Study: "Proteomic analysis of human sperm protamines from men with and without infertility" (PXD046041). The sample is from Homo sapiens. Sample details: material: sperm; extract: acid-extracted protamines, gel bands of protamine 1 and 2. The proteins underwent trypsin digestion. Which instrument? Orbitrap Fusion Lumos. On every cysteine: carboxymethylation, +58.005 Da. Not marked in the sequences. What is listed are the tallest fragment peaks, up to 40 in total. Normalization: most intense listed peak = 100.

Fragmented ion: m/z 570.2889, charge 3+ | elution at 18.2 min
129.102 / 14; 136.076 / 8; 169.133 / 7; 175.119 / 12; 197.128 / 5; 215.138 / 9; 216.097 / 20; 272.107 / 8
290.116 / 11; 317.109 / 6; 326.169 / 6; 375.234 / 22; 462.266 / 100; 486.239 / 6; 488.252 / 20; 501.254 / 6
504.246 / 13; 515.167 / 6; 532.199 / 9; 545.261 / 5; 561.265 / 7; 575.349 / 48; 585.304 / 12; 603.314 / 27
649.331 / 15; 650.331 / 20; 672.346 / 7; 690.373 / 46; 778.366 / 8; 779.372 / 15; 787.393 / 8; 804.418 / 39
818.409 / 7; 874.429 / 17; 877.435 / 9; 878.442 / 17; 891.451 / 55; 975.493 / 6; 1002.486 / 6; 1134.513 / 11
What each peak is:
* 175.119 = y1 +R
* 375.234 = y3 +SL
* 462.266 = y4 +S
* 575.349 = y5 +L
* 690.373 = y6 +D
* 804.418 = y7 +N
* 891.451 = y8 +S
* 290.116 = b2 +CK
* 504.246 = b4 +TL
* 603.314 = b5 +V
* 818.409 = b7 +SQ
* 1134.513 = b10 +SND
* 787.393 = y7-NH3
* 874.429 = y8-NH3
* 1002.486 = y9-NH3
* 501.254 = y9-H2O++
* 545.261 = y10-NH3++
* 272.107 = b2-H2O
* 486.239 = b4-H2O
* 585.304 = b5-H2O
* 197.128 = int. TL-H2O
* 215.138 = int. TL
* 216.097 = int. SQ
* 317.109 = int. SND
Match: CKTLVSQSNDLSSLR - high
Elemental formula: C69H121N21O27S; Organism: Homo sapiens; Measured neutral mass: 1707.845 Da